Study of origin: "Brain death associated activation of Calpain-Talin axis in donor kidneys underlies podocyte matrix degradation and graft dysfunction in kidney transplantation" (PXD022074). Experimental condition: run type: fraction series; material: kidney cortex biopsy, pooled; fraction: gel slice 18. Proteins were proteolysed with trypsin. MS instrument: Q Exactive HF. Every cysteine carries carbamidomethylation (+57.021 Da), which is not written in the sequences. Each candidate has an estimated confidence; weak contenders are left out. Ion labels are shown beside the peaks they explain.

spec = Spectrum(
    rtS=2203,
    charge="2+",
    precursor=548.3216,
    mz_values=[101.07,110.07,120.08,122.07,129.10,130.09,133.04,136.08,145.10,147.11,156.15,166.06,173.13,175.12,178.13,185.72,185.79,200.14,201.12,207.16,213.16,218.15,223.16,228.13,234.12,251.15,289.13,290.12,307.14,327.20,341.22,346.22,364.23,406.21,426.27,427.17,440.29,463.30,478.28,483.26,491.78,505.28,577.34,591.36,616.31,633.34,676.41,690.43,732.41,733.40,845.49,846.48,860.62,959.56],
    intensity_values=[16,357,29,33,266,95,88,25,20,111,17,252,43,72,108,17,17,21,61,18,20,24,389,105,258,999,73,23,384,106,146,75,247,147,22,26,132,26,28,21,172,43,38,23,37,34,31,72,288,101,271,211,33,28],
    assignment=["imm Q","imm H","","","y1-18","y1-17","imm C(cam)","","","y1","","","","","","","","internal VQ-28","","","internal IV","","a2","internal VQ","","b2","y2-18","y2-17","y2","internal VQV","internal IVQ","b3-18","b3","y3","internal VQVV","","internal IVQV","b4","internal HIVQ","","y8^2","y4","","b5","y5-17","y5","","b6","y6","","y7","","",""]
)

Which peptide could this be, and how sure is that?
LHIVQVVCK
Confidence: firm
Alternative assignments: -